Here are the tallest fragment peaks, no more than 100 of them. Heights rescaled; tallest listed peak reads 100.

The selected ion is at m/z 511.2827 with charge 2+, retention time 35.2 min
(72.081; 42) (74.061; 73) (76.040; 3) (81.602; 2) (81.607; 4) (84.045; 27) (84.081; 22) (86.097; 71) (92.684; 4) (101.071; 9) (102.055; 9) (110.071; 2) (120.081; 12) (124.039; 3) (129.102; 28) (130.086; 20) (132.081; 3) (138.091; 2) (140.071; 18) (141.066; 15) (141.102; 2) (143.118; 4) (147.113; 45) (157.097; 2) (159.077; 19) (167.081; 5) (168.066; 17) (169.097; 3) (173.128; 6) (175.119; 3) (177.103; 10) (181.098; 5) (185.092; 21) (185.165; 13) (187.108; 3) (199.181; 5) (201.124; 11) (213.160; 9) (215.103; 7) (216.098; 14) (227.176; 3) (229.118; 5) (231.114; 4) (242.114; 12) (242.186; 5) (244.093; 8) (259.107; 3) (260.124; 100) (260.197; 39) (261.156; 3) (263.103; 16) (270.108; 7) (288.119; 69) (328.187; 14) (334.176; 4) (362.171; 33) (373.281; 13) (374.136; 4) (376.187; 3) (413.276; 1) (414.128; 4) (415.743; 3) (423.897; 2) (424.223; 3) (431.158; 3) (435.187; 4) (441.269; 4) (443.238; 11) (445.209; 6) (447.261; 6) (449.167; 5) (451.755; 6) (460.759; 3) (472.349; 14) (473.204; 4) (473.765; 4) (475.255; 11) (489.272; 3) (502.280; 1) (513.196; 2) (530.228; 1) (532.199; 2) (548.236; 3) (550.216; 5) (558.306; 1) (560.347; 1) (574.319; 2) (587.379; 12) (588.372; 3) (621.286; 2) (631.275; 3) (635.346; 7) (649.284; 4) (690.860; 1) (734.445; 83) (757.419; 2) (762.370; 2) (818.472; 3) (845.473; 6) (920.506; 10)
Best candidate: (+57.02)-TEFDVILK
Certainty: likely
Competing matches: TE(+57.02)FDVILK - long shot
These differ only in where the modification sits.
Measured neutral mass: 1020.551 Da
Fragment matches, taking the likeliest candidate: 260.124 a2; 734.445 y6; 74.061 Imm-T; 86.097 Imm-L/I; 288.119 b2; 147.113 y1; 72.081 Imm-V; 260.197 y2; 362.171 internal-FDV; 129.102 y1-H2O; 84.045 Imm-E-H2O; 84.081 Imm-K-NH3; 130.086 y1-NH3; 159.077 b1; 263.103 internal-FD; 472.349 y4; 328.187 internal-DVI; 185.165 internal-VI-CO; 373.281 y3; 120.081 Imm-F; 587.379 y5; 475.255 internal-FDVI; 213.160 internal-VI; 102.055 Imm-E; 270.108 b2-H2O; 215.103 internal-DV; 845.473 y7-H2O; 242.186 y2-H2O; 550.216 b4; 199.181 internal-IL-CO; 649.284 b5; 441.269 internal-DVIL; 435.187 b3; 187.108 internal-DV-CO; 227.176 internal-IL; 631.275 b5-H2O; 762.370 b6; 532.199 b4-H2O; 621.286 a5; 502.280 prec-H2O++

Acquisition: Sample details: method: data-dependent acquisition. Protease used: trypsin. The fragments were produced by HCD.